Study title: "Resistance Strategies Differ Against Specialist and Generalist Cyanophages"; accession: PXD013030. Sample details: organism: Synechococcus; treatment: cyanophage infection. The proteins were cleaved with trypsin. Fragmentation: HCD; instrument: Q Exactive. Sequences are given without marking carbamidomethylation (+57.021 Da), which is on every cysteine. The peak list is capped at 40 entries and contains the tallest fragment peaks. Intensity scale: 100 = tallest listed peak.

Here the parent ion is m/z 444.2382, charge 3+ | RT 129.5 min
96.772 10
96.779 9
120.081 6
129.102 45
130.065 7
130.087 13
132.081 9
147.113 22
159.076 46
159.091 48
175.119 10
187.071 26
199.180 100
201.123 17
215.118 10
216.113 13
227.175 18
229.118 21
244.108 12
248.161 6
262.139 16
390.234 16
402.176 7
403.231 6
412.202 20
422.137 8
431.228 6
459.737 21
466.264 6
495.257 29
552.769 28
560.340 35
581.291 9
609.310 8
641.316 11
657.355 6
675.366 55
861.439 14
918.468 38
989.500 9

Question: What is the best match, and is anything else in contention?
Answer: LLDAGWDGLKDK, high, 99%

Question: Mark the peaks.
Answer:
y1-H2O+ 129.102
y1-NH3+ 130.087
y1+ 147.113
internal-DA-CO 159.076
imm W 159.091
internal-DA 187.071
a2+ 199.180
internal-LD-CO 201.123
internal-GW-CO 216.113
b2+ 227.175
internal-LD 229.118
internal-GW 244.108
y2+ 262.139
y3+ 390.234
y7++ 431.228
y8++ 459.737
y9++ 495.257
y10++ 552.769
y5+ 560.340
y11++ 609.310
y6-H2O+ 657.355
y6+ 675.366
y7+ 861.439
y8+ 918.468
y9+ 989.500